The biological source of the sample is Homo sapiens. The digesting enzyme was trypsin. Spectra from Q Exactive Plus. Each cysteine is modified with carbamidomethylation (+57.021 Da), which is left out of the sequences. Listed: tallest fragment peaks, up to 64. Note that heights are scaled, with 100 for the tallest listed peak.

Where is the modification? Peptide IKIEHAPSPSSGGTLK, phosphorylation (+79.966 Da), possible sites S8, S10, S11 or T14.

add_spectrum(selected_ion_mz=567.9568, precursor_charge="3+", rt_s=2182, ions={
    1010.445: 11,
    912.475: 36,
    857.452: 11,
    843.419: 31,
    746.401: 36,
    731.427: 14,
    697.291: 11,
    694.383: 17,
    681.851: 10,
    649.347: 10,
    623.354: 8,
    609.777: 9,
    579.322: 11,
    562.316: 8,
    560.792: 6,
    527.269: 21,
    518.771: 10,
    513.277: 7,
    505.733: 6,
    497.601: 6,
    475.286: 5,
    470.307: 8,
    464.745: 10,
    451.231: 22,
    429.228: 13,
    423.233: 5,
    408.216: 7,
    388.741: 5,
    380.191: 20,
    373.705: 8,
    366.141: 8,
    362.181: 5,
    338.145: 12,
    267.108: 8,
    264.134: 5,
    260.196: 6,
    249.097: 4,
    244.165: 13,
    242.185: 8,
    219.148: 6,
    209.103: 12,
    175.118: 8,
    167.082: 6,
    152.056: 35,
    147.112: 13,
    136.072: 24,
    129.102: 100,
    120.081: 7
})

Evidence: y8(2+) at 373.705, y7 at 649.347 and y8 at 746.401. Fits S8. Does not fit S10. When tested against y6 at 562.316, y7 at 649.347 and y8 at 746.401, the placement at S8 holds and the placement at S11 does not. Localization to S8 is in line with y6 at 562.316, y7 at 649.347 and y8 at 746.401; localization to T14 is not. Modified at S8: IKIEHAPS(ph)PSSGGTLK.

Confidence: 0.99
Assigned peaks: {"129.102": "y1-18", "147.112": "y1", "242.185": "b2", "260.196": "y2", "338.145": "int EHA", "362.181": "int IEH-18", "373.705": "y8(2+)", "380.191": "int IEH", "408.216": "y9-98(2+)", "451.231": "int IEHA", "475.286": "y5", "505.733": "y10(2+)", "560.792": "y12-98(2+)", "562.316": "y6", "609.777": "y12(2+)", "649.347": "y7", "681.851": "y14-98(2+)", "746.401": "y8", "912.475": "y10-98", "1010.445": "y10"}